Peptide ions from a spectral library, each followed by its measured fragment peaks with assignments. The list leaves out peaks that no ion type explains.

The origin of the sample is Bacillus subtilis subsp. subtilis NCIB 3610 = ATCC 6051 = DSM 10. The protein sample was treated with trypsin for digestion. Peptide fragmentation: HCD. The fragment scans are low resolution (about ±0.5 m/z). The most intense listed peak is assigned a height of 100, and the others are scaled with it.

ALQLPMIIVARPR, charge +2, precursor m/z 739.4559
272.2  23 [y2]
313.2  100 [b3]
426.2  14 [b4]
527.0  68 [y9++]
636.3  30 [b6-H2O]
647.5  20 [y11++]
711.3  29 [y6]
749.4  24 [b7-H2O]
767.5  25 [b7]
824.5  16 [y7]
1035.6  41 [y9-NH3]
1036.7  22 [y9-NH3 isotope]
1052.6  89 [y9]
1053.7  31 [y9 isotope]
1165.6  13 [y10]
Confidence in the match: secure, 99%

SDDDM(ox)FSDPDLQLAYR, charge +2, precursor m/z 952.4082
203.0  10 [b2]
318.1  7 [b3]
338.2  22 [y2]
409.3  21 [y3]
433.0  12 [b4]
522.3  22 [y4]
552.2  5 [a5]
562.1  16 [b5-H2O]
580.1  16 [b5]
581.1  5 [b5 isotope]
650.4  12 [y5]
663.0  11 [y11++]
699.1  5 [a6]
709.3  5 [b6-H2O]
763.3  29 [y6]
764.3  11 [y6 isotope]
929.2  6 [b8]
975.4  100 [y8]
976.3  40 [y8 isotope]
1090.4  20 [y9]
1177.5  30 [y10]
1178.5  15 [y10 isotope]
Confidence in the match: secure, 99%

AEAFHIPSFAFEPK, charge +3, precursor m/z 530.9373
201.1  37 [b2]
226.1  15 [y2-H2O]
244.1  85 [y2]
272.1  7 [b3]
296.2  7 [y5++]
355.2  20 [y3-H2O]
356.1  82 [y3-NH3]
357.1  16 [y3-NH3 isotope]
373.2  7 [y3]
384.1  7 [b7++]
418.1  8 [b8-H2O++]
461.9  29 [y8++]
503.1  7 [y4-NH3]
520.2  25 [y4]
521.1  7 [y4 isotope]
556.2  31 [b5]
586.6  11 [y10++]
591.2  28 [y5]
592.2  7 [y5 isotope]
660.5  11 [y11++]
669.2  26 [b6]
686.9  7 [y12-H2O++]
738.4  15 [y6]
739.4  9 [y6 isotope]
751.5  9 [y13-H2O++]
760.5  12 [y13++]
825.3  13 [y7]
853.3  7 [b8]
904.4  9 [y8-H2O]
922.4  100 [y8]
923.5  37 [y8 isotope]
1035.5  15 [y9]
Confidence in the match: secure, 99%

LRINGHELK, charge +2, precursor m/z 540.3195
253.1  8 [b2-NH3]
260.2  36 [y2]
270.3  8 [b2]
346.3  39 [b6++]
371.2  8 [y3-H2O]
389.3  7 [y3]
410.9  100 [b7++]
467.4  34 [b8++]
497.3  6 [b4]
531.2  25 [precursor-H2O++]
554.2  8 [b5]
691.3  20 [b6]
692.4  6 [b6 isotope]
792.3  13 [y7-H2O or a7]
820.3  39 [b7]
821.3  12 [b7 isotope]
905.5  6 [a8]
933.4  17 [b8]
934.5  7 [b8 isotope]
Confidence in the match: probable, 95%